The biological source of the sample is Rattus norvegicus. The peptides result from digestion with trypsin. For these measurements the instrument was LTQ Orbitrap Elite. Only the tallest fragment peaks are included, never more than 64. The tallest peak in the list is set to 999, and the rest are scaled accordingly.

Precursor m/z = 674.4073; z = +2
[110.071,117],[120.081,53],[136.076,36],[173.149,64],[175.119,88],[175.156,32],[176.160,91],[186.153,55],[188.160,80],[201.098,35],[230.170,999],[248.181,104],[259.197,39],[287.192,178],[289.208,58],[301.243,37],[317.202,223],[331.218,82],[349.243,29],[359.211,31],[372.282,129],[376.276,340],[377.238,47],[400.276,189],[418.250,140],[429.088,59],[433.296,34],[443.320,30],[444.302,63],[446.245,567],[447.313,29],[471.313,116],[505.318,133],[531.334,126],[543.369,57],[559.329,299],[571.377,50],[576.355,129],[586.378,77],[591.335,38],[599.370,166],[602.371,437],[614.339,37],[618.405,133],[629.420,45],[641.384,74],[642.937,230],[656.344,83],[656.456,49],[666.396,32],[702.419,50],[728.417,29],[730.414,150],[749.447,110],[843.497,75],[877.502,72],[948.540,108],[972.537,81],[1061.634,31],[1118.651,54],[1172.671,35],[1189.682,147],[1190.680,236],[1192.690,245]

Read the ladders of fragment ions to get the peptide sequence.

The 2+ precursor at m/z 674.4073 corresponds to a neutral mass of 1346.800 Da.

y series, read from the C-terminus, beginning at water plus a proton (19.018):
y1 376.276: +357.258 = K(+229.16)
y2 505.318: +129.042 = E
y3 618.405: +113.087 = L/I
y4 749.447: +131.042 = M
y5 877.502: +128.055 = Q
y6 948.540: +71.038 = A
From: last y ion; to: whole peptide (MH+); difference: 399.27 = a gap that fits A + V, or G + L/I, after taking off the terminal +229.16 (order open)

The b series goes from the N-terminus, and its starting value is a proton (1.007):
b1 287.192: +286.185 = G with the terminal +229.16
b2 400.276: +113.084 = L/I
b3 471.313: +71.037 = A
b4 599.370: +128.057 = Q
b5 730.414: +131.044 = M
b6 843.497: +113.083 = L/I
b7 972.537: +129.040 = E
From the last b ion up to MH+ less water: 357.26 = K(+229.16)

The assignment is [TMT6plex]-GIAQMLEK[TMT6plex], and calculation gives its mass as 1346.800 Da. Caveat: nothing in these steps tells L from I.

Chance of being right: 99%
Marked peaks:
| m/z | ion |
|---|---|
| 230.170 | intact tag |
| 259.197 | a1 |
| 287.192 | b1 |
| 372.282 | a2 |
| 376.276 | y1 |
| 400.276 | b2 |
| 443.320 | a3 |
| 471.313 | b3 |
| 505.318 | y2 |
| 571.377 | a4 |
| 599.370 | b4 |
| 618.405 | y3 |
| 702.419 | a5 |
| 730.414 | b5 |
| 749.447 | y4 |
| 843.497 | b6 |
| 877.502 | y5 |
| 948.540 | y6 |
| 972.537 | b7 |